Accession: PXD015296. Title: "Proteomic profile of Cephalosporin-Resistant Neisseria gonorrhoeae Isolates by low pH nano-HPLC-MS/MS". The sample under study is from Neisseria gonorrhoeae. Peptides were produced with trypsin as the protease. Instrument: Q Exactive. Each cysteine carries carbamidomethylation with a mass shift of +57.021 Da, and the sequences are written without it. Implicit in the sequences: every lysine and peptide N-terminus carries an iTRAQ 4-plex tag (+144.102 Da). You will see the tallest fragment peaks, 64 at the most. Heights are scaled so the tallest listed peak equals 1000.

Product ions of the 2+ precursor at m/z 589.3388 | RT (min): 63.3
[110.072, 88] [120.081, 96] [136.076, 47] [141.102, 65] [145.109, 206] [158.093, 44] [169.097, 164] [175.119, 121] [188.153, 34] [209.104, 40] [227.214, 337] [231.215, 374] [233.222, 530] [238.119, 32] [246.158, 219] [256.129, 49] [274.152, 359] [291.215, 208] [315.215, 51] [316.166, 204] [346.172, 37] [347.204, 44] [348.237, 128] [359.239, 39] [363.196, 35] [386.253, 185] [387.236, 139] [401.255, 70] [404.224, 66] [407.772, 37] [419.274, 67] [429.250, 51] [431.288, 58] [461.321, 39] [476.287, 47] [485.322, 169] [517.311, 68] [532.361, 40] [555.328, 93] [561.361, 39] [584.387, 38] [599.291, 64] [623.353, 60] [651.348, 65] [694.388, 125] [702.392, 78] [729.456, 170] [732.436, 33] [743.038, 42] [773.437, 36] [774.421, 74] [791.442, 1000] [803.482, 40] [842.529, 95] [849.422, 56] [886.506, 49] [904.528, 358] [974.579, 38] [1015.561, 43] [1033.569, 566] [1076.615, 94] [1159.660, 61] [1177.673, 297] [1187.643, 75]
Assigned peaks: {"y1": 175.119, "y3": 363.196, "y4": 476.287, "y5": 623.353, "y6": 694.388, "y7": 791.442, "y8": 904.528, "b1": 274.152, "b2": 387.236, "b4": 555.328, "b5": 702.392, "y1-NH3": 158.093, "y3-NH3": 346.172, "y7-H2O": 773.437, "y7-NH3": 774.421, "a1": 246.158, "a2": 359.239, "parent": 1177.673, "internal PAF": 316.166, "internal LPAF": 429.250, "Imm-F": 120.081, "tag ion": 145.109}
Top candidate: ELPAFISTR
ID confidence: 99%
Also possible: none
Mods: only the fixed ones; Theoretical neutral mass: 1176.6625 Da; Precursor mass error: +0.5 ppm; Bond coverage: 7 of 8; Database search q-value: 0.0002; Neutral mass: 1176.663 Da; Residues the ladder does not order: S7-T8